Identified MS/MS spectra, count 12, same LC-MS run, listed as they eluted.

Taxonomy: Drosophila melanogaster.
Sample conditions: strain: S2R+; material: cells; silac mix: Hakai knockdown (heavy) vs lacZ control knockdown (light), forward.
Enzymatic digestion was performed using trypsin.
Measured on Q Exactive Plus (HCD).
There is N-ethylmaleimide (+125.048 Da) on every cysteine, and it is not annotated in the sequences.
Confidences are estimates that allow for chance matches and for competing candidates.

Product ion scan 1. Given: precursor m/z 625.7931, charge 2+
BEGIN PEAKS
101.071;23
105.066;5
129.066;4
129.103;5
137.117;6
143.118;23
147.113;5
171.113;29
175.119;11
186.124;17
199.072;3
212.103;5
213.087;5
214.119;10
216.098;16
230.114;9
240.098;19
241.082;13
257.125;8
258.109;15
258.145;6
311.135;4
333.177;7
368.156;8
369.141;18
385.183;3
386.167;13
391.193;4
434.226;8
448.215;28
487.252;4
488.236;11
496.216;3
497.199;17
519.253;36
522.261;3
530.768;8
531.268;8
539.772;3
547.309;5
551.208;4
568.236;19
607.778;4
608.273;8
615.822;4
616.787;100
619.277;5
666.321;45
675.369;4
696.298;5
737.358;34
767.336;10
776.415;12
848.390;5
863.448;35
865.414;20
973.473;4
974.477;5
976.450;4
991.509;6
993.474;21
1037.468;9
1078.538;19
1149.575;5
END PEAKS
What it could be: {"QEQQAFAGSER": "very strong, 99%"}
Peak identities: a1 101.07, internal AG 129.07, y1 175.12, internal AGS 216.10, a2 230.11, b2-H2O 240.10, b2-NH3 241.08, internal QQ 257.13, b2 258.11, b3-H2O 368.16, b3-NH3 369.14, b3 386.17, y3 391.19, y4 448.22, y9-H2O²⁺ 488.24, b4-H2O 496.22, b4-NH3 497.20, y5 519.25, b5-NH3 568.24, p-H2O²⁺ 616.79, y6 666.32, y7 737.36, y8-NH3 848.39, y8 865.41, y9-NH3 976.45, y9 993.47
Probable second peptide in the scan: VASQSTQLTGEK [z=2] - y1 147.11, b2 171.11, b3 258.15, y3 333.18, y4 434.23, y5 547.31, y6 675.37, y7 776.42, y8 863.45, y9 991.51, y10 1078.54, y11 1149.58

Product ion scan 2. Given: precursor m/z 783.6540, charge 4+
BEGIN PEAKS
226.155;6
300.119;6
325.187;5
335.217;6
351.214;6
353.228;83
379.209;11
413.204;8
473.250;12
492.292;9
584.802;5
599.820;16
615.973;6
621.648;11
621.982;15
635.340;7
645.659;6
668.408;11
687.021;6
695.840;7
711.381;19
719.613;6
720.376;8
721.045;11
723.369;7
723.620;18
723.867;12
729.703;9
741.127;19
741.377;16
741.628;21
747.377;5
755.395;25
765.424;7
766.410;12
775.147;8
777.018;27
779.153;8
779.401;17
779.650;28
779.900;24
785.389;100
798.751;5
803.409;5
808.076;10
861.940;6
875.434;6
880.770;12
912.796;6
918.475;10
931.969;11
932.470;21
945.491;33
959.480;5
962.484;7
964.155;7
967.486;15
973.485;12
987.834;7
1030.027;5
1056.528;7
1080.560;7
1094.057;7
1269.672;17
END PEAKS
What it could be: {"AVAHLSEQHPKPNPNNQPVQPHPTHQTK": "strong, 90%"}
Peak identities: internal QPV 325.19, a4 351.21, b4 379.21, y8²⁺ 473.25, b5 492.29, b11²⁺ 599.82, b17³⁺ 621.65, b17³⁺ iso1 621.98, y11²⁺ 635.34, b19³⁺ 687.02, y6 711.38, y19³⁺ 720.38, y25⁴⁺ 723.37, y25⁴⁺ iso1 723.62, y25⁴⁺ iso2 723.87, b20³⁺ 729.70, y26⁴⁺ 741.13, y26⁴⁺ iso1 741.38, y26⁴⁺ iso2 741.63, p-H2O⁴⁺ 779.15, p-NH3⁴⁺ 779.40, p-NH3⁴⁺ iso1 779.65, p-NH3⁴⁺ iso2 779.90, y15²⁺ 861.94, y23³⁺ 880.77, y24³⁺ 918.48, b17²⁺ 931.97, b17²⁺ iso1 932.47, y8 945.49, y25³⁺ 964.16, y17²⁺ 967.49, b9 973.49, y26³⁺ 987.83, b19²⁺ 1030.03, y9-NH3 1056.53, b20²⁺ 1094.06, y11 1269.67

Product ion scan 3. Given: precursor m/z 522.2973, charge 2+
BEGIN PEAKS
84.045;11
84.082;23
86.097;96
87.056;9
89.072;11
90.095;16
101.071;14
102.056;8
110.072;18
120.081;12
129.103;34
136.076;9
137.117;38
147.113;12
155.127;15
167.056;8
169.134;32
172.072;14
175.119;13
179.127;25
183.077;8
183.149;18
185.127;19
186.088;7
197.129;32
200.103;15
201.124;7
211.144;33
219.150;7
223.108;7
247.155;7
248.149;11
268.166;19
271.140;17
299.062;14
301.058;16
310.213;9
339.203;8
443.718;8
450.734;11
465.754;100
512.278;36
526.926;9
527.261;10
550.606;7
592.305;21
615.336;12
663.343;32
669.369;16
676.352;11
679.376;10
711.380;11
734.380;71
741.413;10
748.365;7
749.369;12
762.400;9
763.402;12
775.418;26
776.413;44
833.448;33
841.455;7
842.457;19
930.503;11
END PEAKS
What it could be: {"IPVAAATTGSR": "very strong, 99%"}
Peak identities: immonium L/I 86.10, y1 175.12, a2 183.15, b2 211.14, internal PVA 268.17, b3 310.21, internal PVAA 339.20, y10²⁺ 465.75, y6 592.31, y7 663.34, y8 734.38, y9 833.45, y10 930.50

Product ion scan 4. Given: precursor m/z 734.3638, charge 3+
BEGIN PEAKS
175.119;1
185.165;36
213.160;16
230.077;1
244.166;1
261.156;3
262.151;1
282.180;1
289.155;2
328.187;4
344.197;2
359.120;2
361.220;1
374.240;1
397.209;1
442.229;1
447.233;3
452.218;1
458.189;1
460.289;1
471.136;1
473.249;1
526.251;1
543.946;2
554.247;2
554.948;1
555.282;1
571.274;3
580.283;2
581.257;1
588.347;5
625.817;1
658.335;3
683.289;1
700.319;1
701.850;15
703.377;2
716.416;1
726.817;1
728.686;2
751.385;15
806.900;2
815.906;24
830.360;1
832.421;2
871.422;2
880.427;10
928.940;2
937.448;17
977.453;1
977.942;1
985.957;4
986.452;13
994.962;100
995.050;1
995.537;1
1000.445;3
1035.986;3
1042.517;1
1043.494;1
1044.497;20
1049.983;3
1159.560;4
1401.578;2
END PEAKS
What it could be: {"IVDNEEVSRPTEEDQVVSR": "very strong, 99%"}
Peak identities: y1 175.12, a2 185.17, b2 213.16, internal DN 230.08, y2 262.15, b3 328.19, y3-NH3 344.20, internal DNE 359.12, y3 361.22, b4 442.23, internal VDNE 458.19, y4 460.29, b5-NH3 554.25, b5 571.27, y10²⁺ 580.28, y5 588.35, y11²⁺ 658.34, b6-NH3 683.29, b6 700.32, y12²⁺ 701.85, y6 703.38, p-NH3³⁺ 728.69, y13²⁺ 751.39, y14-H2O²⁺ 806.90, y14²⁺ 815.91, y7 832.42, y15-H2O²⁺ 871.42, y15²⁺ 880.43, y16-NH3²⁺ 928.94, y16²⁺ 937.45, y17-H2O²⁺ 985.96, y17-NH3²⁺ 986.45, y17²⁺ 994.96, y18-NH3²⁺ 1035.99, b9 1042.52, y18²⁺ 1044.50, y10 1159.56

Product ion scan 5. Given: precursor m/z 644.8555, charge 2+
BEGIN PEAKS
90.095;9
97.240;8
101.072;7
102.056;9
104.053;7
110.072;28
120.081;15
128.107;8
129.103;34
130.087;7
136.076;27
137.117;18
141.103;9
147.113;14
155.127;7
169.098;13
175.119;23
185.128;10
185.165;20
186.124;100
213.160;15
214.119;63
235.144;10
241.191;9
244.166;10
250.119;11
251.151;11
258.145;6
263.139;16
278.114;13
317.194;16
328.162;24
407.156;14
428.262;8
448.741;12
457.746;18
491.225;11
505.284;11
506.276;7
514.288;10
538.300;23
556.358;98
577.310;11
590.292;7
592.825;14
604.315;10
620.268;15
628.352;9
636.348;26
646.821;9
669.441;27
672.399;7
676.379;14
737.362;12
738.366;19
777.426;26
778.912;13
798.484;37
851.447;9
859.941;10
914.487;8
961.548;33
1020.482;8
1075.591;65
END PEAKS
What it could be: {"NVNYEIPGVRK": "very strong, 99%"}
Peak identities: immonium E 102.06, y1-H2O 129.10, y1-NH3 130.09, immonium Y 136.08, y1 147.11, a2 186.12, b2 214.12, internal NY-CO 250.12, internal NY 278.11, b3 328.16, internal NYE 407.16, b4 491.23, y9²⁺ 538.30, y5 556.36, b5 620.27, p-NH3²⁺ 636.35, y6 669.44, y7 798.48, y8 961.55, y9 1075.59

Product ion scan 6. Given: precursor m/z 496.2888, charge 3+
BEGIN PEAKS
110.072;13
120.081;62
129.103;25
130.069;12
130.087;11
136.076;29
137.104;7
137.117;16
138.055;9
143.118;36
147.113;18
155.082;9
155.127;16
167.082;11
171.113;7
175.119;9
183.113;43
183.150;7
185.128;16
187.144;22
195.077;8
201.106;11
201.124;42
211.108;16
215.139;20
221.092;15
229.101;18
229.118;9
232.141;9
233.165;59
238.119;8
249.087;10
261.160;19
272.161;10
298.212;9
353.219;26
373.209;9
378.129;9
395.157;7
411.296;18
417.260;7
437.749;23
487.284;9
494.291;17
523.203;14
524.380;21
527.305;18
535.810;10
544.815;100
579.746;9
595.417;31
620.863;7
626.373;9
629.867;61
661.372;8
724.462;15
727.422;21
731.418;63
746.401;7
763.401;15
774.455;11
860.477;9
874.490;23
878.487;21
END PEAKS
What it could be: {"EVGITLFTVSHRK": "strong, 90%"}
Peak identities: immonium H 110.07, immonium F 120.08, y1-H2O 129.10, y1-NH3 130.09, y1 147.11, a2 201.12, b2-H2O 211.11, b2 229.12, internal GIT 272.16, y7²⁺ 437.75, y8²⁺ 494.29, y4 527.31, y9-H2O²⁺ 535.81, y9²⁺ 544.82, y11-H2O²⁺ 620.86, y5 626.37, y11²⁺ 629.87, y6 727.42, y7 874.49

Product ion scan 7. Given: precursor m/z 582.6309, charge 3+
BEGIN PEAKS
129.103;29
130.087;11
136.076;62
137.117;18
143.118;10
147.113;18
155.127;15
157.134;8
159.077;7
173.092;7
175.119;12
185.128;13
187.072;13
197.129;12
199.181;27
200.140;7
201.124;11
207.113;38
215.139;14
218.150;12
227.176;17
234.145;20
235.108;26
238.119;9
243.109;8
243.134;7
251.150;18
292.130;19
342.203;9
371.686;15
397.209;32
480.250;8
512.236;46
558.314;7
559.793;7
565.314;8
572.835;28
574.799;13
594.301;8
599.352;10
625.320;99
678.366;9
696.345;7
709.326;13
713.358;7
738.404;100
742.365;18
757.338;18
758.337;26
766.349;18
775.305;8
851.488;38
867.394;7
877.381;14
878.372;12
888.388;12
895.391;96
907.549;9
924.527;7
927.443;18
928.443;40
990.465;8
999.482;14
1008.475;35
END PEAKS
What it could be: {"LHTQNDGEILLDYSK": "very strong, 99%"}
Peak identities: y1-H2O 129.10, y1-NH3 130.09, immonium Y 136.08, y1 147.11, internal GE-CO 159.08, internal GE 187.07, internal IL-CO 199.18, internal EI-CO 215.14, internal IL 227.18, y2 234.15, internal QN 243.11, internal EI 243.13, b2 251.15, internal LLD 342.20, y3 397.21, y4 512.24, b5 594.30, y5 625.32, b6 709.33, y6 738.40, b7 766.35, y7 851.49, a8 867.39, b8-H2O 877.38, b8-NH3 878.37, b8 895.39, b9-H2O 990.47, b9 1008.48

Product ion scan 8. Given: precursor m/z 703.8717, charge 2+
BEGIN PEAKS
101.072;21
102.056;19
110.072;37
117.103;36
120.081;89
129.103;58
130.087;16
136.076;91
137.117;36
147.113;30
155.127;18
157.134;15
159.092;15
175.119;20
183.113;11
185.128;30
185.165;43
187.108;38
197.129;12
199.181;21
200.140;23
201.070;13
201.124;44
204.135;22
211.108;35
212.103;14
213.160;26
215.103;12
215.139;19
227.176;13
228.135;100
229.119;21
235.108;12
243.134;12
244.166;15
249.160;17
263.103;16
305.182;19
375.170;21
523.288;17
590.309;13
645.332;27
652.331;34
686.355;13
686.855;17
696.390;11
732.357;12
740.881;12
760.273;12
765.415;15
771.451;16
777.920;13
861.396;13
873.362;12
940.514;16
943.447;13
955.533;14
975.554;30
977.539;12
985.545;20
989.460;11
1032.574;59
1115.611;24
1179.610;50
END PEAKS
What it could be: {"VQM(ox)GPLIEFATGK": "very strong, 99%"}
Peak identities: immonium Q 101.07, immonium E 102.06, immonium F 120.08, y1-H2O 129.10, y1-NH3 130.09, y1 147.11, y2-NH3 187.11, internal LI-CO 199.18, a2 200.14, y2 204.14, b2-NH3 211.11, internal IE-CO 215.14, internal LI 227.18, b2 228.14, internal IE 243.13, y3 305.18, b3 375.17, y5 523.29, y11²⁺ 590.31, y12-H2O²⁺ 645.33, y6 652.33, y7 765.42, y9 975.55, y10 1032.57, y11-CH4SO 1115.61, y11 1179.61

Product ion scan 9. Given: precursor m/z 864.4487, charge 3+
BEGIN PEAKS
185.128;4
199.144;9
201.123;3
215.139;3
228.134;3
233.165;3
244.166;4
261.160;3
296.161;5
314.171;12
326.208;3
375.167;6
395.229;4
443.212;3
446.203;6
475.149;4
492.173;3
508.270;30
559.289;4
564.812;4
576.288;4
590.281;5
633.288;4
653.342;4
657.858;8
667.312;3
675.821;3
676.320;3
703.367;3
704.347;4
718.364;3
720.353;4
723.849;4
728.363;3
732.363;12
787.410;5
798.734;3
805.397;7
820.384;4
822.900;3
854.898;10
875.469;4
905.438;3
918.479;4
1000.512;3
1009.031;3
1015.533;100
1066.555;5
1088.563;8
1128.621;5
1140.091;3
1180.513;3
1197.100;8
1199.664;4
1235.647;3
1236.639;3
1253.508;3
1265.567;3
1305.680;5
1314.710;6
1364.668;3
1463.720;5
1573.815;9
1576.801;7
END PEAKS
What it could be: {"VVDFNDSKIPYNALPLTQHYTR": "very strong, 99%"}
Peak identities: internal AL 185.13, b2 199.14, internal LT 215.14, b3-H2O 296.16, b3 314.17, internal PYN 375.17, internal PYNA 446.20, internal DFND 492.17, y8²⁺ 508.27, internal PYNAL 559.29, y9²⁺ 564.81, y4 576.29, y5 704.35, b13-NH3²⁺ 723.85, b13²⁺ 732.36, y13²⁺ 787.41, y6 805.40, b8 905.44, y7 918.48, b9-H2O 1000.51, y17²⁺ 1009.03, y8 1015.53, y9 1128.62, y20²⁺ 1197.10, y10 1199.66, b13 1463.72, y13 1573.82, b14 1576.80

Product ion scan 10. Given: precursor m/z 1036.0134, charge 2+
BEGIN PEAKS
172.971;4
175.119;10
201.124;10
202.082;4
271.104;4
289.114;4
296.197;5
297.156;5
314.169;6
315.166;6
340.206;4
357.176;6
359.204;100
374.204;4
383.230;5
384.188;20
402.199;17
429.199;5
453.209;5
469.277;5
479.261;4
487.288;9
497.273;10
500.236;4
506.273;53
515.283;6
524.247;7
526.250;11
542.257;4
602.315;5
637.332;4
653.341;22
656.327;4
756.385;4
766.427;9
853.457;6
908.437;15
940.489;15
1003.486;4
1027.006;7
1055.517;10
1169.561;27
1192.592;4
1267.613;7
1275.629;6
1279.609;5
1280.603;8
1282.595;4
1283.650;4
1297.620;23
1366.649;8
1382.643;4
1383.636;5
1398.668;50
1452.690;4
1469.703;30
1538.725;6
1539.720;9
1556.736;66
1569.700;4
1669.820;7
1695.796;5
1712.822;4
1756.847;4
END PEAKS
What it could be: {"LSNSLSATQNDSSLFFPSR": "very strong, 99%"}
Peak identities: y1 175.12, b2 201.12, internal SN 202.08, internal SNS-H2O 271.10, internal SNS 289.11, b3-H2O 297.16, b3 315.17, y3 359.20, a4 374.20, b4-H2O 384.19, b4 402.20, a5 487.29, b5-H2O 497.27, y4 506.27, b5 515.28, b6 602.32, y5 653.34, b7-NH3 656.33, b8-H2O 756.39, y6 766.43, y7 853.46, y8 940.49, p-H2O²⁺ 1027.01, y9 1055.52, y10 1169.56, y11-H2O 1279.61, y11-NH3 1280.60, y11 1297.62, y12 1398.67, y13-NH3 1452.69, y13 1469.70, y14-H2O 1538.73, y14-NH3 1539.72, y14 1556.74, y15 1669.82, b16-NH3 1695.80, b16 1712.82, y16 1756.85

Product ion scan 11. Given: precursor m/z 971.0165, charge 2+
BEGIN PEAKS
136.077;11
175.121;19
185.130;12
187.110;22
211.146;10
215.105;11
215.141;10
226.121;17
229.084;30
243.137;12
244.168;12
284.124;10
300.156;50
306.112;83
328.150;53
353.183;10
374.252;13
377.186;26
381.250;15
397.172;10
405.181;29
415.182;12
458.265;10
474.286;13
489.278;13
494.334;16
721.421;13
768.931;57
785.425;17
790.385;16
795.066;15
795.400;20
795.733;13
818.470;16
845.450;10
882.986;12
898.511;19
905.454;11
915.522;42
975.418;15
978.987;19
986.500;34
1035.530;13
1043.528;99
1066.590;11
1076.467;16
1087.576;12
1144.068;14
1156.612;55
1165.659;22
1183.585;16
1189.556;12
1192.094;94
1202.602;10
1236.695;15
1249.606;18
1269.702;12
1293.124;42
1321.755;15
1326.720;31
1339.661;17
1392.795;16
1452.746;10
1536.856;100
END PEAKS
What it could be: {"TGM(ox)VPLGLLGPVSNDWLR": "very strong, 99%"}
Peak identities: y1 175.12, internal VS 187.11, internal PL 211.15, b3 306.11, a4 377.19, internal PLGL 381.25, b4 405.18, y3 474.29, internal PLGLL 494.33, b8-CH4SO 721.42, y14²⁺ 768.93, b8 785.43, y6 790.39, y15²⁺ 818.47, y16-H2O²⁺ 882.99, b9 898.51, y8 986.50, y9 1043.53, y10 1156.61, y11 1269.70, y12 1326.72, y14 1536.86

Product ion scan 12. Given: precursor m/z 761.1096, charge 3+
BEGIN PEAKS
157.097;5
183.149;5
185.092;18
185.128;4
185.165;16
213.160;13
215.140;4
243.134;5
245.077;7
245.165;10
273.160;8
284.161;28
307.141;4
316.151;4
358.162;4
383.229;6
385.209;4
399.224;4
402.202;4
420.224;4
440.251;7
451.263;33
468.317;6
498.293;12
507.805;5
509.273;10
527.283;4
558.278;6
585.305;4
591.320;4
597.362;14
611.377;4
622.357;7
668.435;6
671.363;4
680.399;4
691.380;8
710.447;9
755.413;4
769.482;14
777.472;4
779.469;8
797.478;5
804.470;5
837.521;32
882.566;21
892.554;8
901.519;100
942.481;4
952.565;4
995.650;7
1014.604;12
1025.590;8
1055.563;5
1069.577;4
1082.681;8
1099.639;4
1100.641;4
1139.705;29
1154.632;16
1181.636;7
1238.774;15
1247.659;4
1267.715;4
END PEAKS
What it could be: {"IVVDAVLSLDELLPLNM(ox)IGIK": "very strong, 99%"}
Peak identities: a2 185.17, b2 213.16, internal EL-CO 215.14, internal EL 243.13, internal DE 245.08, internal SLD 316.15, internal LDE 358.16, internal VVDA 385.21, internal DAVL 399.22, y8²⁺ 451.26, b5 498.29, y9²⁺ 507.81, internal PLNM(ox)I 585.31, b6 597.36, y6 691.38, b7 710.45, a8 769.48, b8-H2O 779.47, b8 797.48, y7 804.47, y8-CH4SO 837.52, b9-H2O 892.55, y8 901.52, y9 1014.60, b10 1025.59, b11 1154.63, b12 1267.72